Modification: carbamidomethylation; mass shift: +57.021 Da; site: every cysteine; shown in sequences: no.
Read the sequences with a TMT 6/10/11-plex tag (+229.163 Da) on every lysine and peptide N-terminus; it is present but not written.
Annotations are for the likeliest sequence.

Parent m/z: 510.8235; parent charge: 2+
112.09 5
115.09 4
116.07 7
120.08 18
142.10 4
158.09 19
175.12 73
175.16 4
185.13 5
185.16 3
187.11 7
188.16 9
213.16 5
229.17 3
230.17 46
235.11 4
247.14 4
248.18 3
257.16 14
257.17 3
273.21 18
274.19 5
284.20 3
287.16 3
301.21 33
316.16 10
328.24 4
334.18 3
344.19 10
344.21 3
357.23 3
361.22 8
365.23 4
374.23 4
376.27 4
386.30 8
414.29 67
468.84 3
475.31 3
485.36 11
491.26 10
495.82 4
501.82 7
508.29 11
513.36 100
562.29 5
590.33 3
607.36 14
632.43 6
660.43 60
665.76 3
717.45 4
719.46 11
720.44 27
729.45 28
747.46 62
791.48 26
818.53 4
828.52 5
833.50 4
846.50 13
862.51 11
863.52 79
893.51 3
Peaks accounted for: 175.12 (y1); 274.19 (y2); 361.22 (y3); 508.29 (y4); 607.36 (y5); 720.44 (y6); 301.21 (b1); 414.29 (b2); 513.36 (b3); 660.43 (b4); 747.46 (b5); 158.09 (y1-NH3); 257.16 (y2-NH3); 344.19 (y3-NH3); 491.26 (y4-NH3); 590.33 (y5-NH3); 729.45 (b5-H2O); 828.52 (b6-H2O); 273.21 (a1); 386.30 (a2); 485.36 (a3); 632.43 (a4); 719.46 (a5); 501.82 (precursor-H2O++); 185.16 (int LV-CO); 187.11 (int SV); 213.16 (int LV); 235.11 (int FS); 247.14 (int VF); 316.16 (int VFS-H2O); 334.18 (int VFS); 112.09 (imm(R-NH3)); 120.08 (imm(F)); 230.17 (tag ion)
Likeliest peptide: ALVFSVR, very strong
Mods: only the fixed ones; Monoisotopic mass: 1019.6331 Da; Mass error: -0.6 ppm; Cleavages seen: 6 of 6; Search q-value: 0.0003; Taxon: Mus musculus; Neutral mass: 1019.632 Da

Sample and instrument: Taxon: Mus musculus. The sample: strain: C57BL/6J; genotype: wild type. enzyme=trypsin. Instrument used: Orbitrap Fusion Lumos.